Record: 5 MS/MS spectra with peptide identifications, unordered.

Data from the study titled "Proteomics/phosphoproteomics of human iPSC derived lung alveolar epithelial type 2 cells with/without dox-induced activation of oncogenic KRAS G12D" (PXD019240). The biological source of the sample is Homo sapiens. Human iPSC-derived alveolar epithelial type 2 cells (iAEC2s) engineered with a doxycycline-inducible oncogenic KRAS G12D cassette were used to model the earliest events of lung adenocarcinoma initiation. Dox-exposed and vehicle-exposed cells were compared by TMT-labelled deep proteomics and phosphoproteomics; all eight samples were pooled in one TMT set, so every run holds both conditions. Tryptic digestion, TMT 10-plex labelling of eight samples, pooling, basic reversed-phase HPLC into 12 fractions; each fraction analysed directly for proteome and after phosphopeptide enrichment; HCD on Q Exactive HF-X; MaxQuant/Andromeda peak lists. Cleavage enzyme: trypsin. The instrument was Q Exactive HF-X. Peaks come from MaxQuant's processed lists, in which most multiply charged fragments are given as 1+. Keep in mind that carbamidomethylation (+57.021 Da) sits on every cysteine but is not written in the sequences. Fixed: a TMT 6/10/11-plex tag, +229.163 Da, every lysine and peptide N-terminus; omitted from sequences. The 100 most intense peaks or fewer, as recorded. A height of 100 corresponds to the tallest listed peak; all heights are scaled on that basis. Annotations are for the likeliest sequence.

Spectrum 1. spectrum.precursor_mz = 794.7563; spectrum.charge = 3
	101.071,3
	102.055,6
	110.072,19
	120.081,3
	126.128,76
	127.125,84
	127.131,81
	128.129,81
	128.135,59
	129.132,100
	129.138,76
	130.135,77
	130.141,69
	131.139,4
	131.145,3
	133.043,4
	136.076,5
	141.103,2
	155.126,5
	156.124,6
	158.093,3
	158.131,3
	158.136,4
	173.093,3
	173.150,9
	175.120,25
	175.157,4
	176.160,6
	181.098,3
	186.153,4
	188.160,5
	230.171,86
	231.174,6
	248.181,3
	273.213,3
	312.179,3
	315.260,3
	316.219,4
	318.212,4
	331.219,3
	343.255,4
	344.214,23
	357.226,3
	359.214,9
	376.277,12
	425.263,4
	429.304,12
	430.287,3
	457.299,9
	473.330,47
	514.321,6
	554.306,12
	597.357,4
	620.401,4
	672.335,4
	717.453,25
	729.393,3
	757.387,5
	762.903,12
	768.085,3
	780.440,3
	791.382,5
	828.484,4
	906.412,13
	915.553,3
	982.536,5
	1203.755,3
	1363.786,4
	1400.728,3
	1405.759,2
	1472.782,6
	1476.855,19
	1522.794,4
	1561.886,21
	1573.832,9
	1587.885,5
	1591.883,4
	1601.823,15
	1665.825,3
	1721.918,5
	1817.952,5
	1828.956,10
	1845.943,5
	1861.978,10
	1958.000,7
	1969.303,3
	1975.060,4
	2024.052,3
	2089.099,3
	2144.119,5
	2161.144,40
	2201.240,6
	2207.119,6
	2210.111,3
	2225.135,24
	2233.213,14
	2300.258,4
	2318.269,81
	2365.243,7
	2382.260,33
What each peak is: 102.055 immonium E, 110.072 immonium H, 126.128 reporter ion, 127.125 reporter ion, 127.131 reporter ion, 128.129 reporter ion, 128.135 reporter ion, 129.132 reporter ion, 129.138 reporter ion, 130.135 reporter ion, 130.141 reporter ion, 131.139 reporter ion, 131.145 reporter ion, 158.093 y1-17, 175.120 y1, 230.171 whole tag, 231.174 whole tag+i, 312.179 y2, 331.219 a1, 359.214 b1, 425.263 y3, 430.287 a2, 554.306 y4, 791.382 b5, 906.412 b6, 982.536 y8, 1400.728 b8, 1476.855 y10, 1591.883 y11, 1828.956 b12, 1958.000 b13, 2024.052 y15, 2382.260 parent
ID: EVSMDDHKLSLDELHR
Certainty: 0.95
PTMs: only the fixed ones
Apparently also in the isolation window: NIGM(+15.99)CPTCKEPFPK, 3+, precursor 794.76. Ions: 376.277 y1, 457.299 b2, 473.330 y2, 514.321 b3, 620.401 y3, 717.453 y4, 1203.755 y6, 1363.786 y7, 1561.886 y9, 1665.825 b10, 1721.918 y10

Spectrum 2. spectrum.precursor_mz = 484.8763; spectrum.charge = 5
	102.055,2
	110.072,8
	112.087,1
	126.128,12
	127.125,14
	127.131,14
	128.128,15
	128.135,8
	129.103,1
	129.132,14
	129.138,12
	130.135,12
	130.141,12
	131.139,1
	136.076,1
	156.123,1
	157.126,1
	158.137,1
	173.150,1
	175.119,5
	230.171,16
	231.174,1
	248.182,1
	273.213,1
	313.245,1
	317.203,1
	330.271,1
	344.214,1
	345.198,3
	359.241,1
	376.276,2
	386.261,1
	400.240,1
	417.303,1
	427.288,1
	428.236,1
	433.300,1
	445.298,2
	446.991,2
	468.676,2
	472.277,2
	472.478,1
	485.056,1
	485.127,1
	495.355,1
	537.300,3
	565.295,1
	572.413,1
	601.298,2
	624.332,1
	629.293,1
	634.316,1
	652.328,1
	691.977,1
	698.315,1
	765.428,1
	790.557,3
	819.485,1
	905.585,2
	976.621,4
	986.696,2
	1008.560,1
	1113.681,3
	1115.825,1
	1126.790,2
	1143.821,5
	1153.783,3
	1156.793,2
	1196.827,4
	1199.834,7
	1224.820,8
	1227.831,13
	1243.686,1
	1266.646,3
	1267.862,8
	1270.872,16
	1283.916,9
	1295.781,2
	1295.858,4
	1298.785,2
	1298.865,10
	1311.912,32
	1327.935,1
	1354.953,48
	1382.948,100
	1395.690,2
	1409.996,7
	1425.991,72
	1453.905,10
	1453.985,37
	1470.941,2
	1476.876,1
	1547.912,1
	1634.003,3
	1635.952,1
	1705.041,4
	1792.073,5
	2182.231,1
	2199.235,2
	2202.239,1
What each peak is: 110.072 immonium H, 126.128 reporter ion, 127.125 reporter ion, 127.131 reporter ion, 128.128 reporter ion, 128.135 reporter ion, 129.132 reporter ion, 129.138 reporter ion, 130.135 reporter ion, 130.141 reporter ion, 131.139 reporter ion, 136.076 immonium Y, 230.171 whole tag, 231.174 whole tag+i, 317.203 a1, 345.198 b1, 376.276 y1, 428.236 b2-64, 565.295 b3-64, 601.298 a3, 629.293 b3, 652.328 b4-64, 698.315 b4-18, 790.557 y3, 905.585 y4, 976.621 y5, 1113.681 y6, 1243.686 b7-64, 1453.905 y7-17, 1470.941 y7, 1634.003 y8, 1705.041 y9, 1792.073 y10
ID: DM(+15.99)HSAYKHADGKK
Certainty: 0.90
PTMs: oxidation on M2

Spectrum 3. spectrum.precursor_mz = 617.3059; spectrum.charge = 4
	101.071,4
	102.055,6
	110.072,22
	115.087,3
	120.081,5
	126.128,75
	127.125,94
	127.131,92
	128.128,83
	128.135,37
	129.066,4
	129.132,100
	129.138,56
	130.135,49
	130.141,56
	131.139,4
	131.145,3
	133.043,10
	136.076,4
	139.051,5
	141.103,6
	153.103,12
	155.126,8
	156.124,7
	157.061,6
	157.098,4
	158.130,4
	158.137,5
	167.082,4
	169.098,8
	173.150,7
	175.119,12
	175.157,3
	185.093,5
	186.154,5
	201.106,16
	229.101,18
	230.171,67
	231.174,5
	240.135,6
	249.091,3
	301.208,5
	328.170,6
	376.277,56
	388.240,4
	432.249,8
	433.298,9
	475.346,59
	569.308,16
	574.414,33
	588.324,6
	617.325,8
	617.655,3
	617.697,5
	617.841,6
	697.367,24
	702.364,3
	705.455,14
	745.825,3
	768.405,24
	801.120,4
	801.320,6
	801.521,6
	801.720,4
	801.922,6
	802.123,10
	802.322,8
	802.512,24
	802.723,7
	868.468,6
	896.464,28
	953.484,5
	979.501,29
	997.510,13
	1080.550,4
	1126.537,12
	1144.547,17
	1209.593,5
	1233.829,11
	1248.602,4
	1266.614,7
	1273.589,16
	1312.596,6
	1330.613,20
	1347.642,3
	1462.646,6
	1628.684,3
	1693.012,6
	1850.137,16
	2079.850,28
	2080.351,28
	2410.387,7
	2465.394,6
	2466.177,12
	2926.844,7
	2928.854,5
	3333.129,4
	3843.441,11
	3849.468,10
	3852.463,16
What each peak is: 101.071 immonium Q, 102.055 immonium E, 110.072 immonium H, 126.128 reporter ion, 127.125 reporter ion, 127.131 reporter ion, 128.128 reporter ion, 128.135 reporter ion, 129.132 reporter ion, 129.138 reporter ion, 130.135 reporter ion, 130.141 reporter ion, 131.139 reporter ion, 131.145 reporter ion, 133.043 immonium C(cam), 157.098 int. SP-28, 167.082 int. SP-18, 185.093 int. SP, 201.106 int. PM-28, 229.101 int. PM, 230.171 whole tag, 231.174 whole tag+i, 249.091 int. TM(+15.99), 301.208 b1, 328.170 int. PMV, 376.277 y1, 432.249 b2, 475.346 y2, 569.308 b3, 574.414 y3, 697.367 b4, 705.455 y4, 745.825 b11^2, 768.405 b5, 802.512 y5, 868.468 a6, 896.464 b6, 979.501 b7-18, 997.510 b7, 1080.550 b8-64, 1126.537 b8-18, 1144.547 b8, 1209.593 b9-64, 1266.614 b10-64, 1273.589 b9, 1312.596 b10-18, 1330.613 b10
ID: AMHQAQTM(+15.99)EGCSSPMVVK
Certainty: 0.99
PTMs: oxidation on M8

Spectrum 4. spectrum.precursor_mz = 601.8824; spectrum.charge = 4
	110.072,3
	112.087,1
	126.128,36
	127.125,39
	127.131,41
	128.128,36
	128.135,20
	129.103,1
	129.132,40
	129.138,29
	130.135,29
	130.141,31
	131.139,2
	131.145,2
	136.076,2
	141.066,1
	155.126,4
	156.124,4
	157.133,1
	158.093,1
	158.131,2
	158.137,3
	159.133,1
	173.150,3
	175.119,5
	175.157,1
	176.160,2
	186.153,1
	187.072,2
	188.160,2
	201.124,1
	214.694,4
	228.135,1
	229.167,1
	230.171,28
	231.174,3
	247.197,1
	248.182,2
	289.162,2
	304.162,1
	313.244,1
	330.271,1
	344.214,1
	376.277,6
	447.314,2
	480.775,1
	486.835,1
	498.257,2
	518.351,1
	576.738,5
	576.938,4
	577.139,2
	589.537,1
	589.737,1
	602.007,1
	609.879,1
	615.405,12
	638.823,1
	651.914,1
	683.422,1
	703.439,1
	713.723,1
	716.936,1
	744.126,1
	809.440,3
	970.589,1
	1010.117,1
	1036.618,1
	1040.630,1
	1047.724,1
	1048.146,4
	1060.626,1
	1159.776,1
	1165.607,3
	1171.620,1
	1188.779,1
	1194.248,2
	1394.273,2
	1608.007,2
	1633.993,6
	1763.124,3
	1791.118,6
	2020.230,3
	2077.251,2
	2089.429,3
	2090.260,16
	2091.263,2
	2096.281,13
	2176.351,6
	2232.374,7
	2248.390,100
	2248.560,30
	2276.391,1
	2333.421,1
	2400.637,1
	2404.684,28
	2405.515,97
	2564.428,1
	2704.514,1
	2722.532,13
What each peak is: 126.128 reporter ion, 127.125 reporter ion, 127.131 reporter ion, 128.128 reporter ion, 128.135 reporter ion, 129.132 reporter ion, 129.138 reporter ion, 130.135 reporter ion, 130.141 reporter ion, 131.139 reporter ion, 131.145 reporter ion, 230.171 whole tag, 231.174 whole tag+i, 344.214 b1, 376.277 y1, 447.314 y2, 486.835 y5^2, 518.351 y3, 615.405 y4, 716.936 b6^2, 970.589 b9-18^2
ID: NKKENMKPAAK
Certainty: 0.90
PTMs: only the fixed ones

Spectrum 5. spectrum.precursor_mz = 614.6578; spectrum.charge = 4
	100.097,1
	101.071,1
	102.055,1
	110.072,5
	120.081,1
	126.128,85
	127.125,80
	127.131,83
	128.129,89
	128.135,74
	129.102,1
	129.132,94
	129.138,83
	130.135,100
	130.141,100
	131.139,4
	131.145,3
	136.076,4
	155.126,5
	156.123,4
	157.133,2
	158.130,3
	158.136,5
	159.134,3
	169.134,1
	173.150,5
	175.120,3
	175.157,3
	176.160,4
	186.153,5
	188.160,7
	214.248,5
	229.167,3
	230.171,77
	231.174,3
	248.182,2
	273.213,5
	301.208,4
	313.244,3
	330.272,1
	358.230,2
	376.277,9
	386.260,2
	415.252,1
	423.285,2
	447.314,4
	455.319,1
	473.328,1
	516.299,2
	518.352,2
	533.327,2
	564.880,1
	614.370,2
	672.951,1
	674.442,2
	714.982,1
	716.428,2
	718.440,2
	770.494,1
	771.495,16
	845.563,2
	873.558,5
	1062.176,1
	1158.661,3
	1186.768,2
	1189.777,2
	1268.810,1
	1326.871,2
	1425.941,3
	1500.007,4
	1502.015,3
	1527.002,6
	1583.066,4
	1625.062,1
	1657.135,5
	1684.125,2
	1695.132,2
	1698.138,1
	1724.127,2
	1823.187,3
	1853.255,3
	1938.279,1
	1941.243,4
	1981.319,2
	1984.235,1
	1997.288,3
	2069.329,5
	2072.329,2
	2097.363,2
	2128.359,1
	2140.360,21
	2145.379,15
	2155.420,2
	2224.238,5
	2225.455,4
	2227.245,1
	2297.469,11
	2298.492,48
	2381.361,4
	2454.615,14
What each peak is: 126.128 reporter ion, 127.125 reporter ion, 127.131 reporter ion, 128.129 reporter ion, 128.135 reporter ion, 129.132 reporter ion, 129.138 reporter ion, 130.135 reporter ion, 130.141 reporter ion, 131.139 reporter ion, 131.145 reporter ion, 230.171 whole tag, 231.174 whole tag+i, 273.213 a1, 301.208 b1, 358.230 b2, 376.277 y1, 415.252 b3, 447.314 y2, 516.299 b4, 518.352 y3, 564.880 y7^2, 674.442 y5, 771.495 y6, 845.563 a5, 873.558 b5, 1583.066 y9, 1938.279 b11, 2155.420 y13
ID: AGGTKPKKPVGAAK
Certainty: 0.90
PTMs: only the fixed ones